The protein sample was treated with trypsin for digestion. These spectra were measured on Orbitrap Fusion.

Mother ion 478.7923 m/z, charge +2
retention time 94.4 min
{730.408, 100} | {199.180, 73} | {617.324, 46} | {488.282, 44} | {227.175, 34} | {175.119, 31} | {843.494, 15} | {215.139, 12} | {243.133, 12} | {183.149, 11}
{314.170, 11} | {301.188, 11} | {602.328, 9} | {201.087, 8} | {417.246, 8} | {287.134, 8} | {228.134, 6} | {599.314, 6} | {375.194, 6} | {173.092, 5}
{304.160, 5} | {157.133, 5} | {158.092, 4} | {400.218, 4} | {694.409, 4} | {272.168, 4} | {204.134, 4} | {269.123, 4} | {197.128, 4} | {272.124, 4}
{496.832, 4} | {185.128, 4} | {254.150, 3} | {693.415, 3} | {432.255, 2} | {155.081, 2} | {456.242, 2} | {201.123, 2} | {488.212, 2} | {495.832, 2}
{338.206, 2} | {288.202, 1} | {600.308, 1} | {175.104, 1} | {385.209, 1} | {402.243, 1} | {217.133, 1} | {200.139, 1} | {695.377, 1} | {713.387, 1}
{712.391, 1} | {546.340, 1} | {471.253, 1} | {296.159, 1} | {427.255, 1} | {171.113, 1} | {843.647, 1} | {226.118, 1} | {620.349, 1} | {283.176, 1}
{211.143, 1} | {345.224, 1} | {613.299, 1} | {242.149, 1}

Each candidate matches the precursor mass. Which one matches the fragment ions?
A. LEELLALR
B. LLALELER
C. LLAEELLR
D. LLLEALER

Choice D, LLLEALER.

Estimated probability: 99%
Assigned peaks:
175.119	y(1)
304.160	y(2)
417.246	y(3)
488.282	y(4)
617.324	y(5)
730.408	y(6)
843.494	y(7)
227.175	b(2)
158.092	y(1)-NH3
287.134	y(2)-NH3
400.218	y(3)-NH3
471.253	y(4)-NH3
599.314	y(5)-H2O
712.391	y(6)-H2O
713.387	y(6)-NH3
199.180	a(2)
157.133	int. AL-CO
173.092	int. EA-CO
185.128	int. AL
201.087	int. EA
215.139	int. LE-CO
243.133	int. LE
296.159	int. LEA-H2O
314.170	int. LEA
427.255	int. LLEA